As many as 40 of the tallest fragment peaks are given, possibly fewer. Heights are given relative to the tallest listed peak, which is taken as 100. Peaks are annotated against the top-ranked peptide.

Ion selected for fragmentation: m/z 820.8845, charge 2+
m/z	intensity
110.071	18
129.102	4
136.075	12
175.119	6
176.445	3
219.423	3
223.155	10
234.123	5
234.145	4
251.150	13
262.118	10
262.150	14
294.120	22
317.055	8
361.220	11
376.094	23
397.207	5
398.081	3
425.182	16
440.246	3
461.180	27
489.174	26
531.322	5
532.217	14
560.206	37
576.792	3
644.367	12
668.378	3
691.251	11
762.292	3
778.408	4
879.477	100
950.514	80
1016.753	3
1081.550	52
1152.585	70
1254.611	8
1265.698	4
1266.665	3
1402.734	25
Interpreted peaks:
- y1+ +R, 175.119
- y2+ +S, 262.150
- y3+ +V, 361.220
- y5+ +AV, 531.322
- y6+ +H, 668.378
- y8+ +PN, 879.477
- y8++, 440.246
- y9+ +A, 950.514
- y10+ +M, 1081.550
- y11+ +A, 1152.585
- y11++, 576.792
- y12+ +L, 1265.698
- y13+ +H, 1402.734
- b3+ +SC[Trioxidation]H, 376.094
- b4+ +L, 489.174
- b5+ +A, 560.206
- b6+ +M, 691.251
- b7+ +A, 762.292
- a4+, 461.180
- a5+, 532.217
- internal HL-CO, 223.155
- internal HL, 251.150
- imm. H, 110.071
First choice: SC[Trioxidation]HLAMAPNHAVVSR
Chance of being right: 90%
Mods: trioxidation on C2 | Elemental formula: C66H109N23O22S2 | Calculated mass: 1639.7559 Da | Share of listed intensity explained: 82% | Bonds covered: 11 of 14 | Taxon: Homo sapiens | Neutral mass: 1639.754 Da | Order taken from the database: S1-C2, P8-N9, A11-V12

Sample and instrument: Species of origin: Homo sapiens. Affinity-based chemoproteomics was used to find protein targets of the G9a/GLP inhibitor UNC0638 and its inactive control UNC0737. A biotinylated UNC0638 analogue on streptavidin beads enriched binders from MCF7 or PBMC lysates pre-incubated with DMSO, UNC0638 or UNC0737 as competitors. Digestion protease: trypsin. Instrument: Q Exactive. Processing: isotope clusters collapsed and converted to charge 1; other peaks left as measured.